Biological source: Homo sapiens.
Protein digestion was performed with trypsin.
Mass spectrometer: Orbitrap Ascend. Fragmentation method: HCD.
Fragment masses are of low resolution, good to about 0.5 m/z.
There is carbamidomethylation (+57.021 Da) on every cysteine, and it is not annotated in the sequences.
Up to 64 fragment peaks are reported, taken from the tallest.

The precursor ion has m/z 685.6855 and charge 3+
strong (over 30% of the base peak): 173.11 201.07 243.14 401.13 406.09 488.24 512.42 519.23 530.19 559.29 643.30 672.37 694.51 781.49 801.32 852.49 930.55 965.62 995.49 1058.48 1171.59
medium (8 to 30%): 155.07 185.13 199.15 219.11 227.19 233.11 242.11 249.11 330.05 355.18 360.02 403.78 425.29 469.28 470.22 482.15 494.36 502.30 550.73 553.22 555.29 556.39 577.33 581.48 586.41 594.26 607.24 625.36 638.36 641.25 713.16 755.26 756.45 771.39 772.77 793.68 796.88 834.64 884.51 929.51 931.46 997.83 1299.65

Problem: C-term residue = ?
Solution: R (arginine).

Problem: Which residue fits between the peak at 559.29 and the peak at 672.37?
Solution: Gap 113.08: leucine or isoleucine (L/I), residue mass 113.08.

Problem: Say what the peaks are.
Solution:
- y1, 185.13
- y4, 488.24
- y5, 559.29
- y6, 672.37
- y7, 801.32
- y8, 930.55
- y9, 1058.48
- y10, 1171.59
- y10²⁺, 586.41
- y11, 1299.65
- b2, 201.07
- b3, 330.05
- b5, 530.19
- b6, 643.30
- b7, 756.45
- b8, 884.51
- y4-H2O, 470.22
- y10-H2O²⁺, 577.33
- y11-H2O²⁺, 641.25
- b6-H2O, 625.36
- a2, 173.11
- y3 or b4, 401.13
- y8+i, 931.46

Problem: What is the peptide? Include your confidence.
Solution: SLEAEILQLQEELASSER(+10.01)
Estimated confidence: confident

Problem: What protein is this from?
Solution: Myosin-10 (MYH10, P35580), residues 1684 to 1701.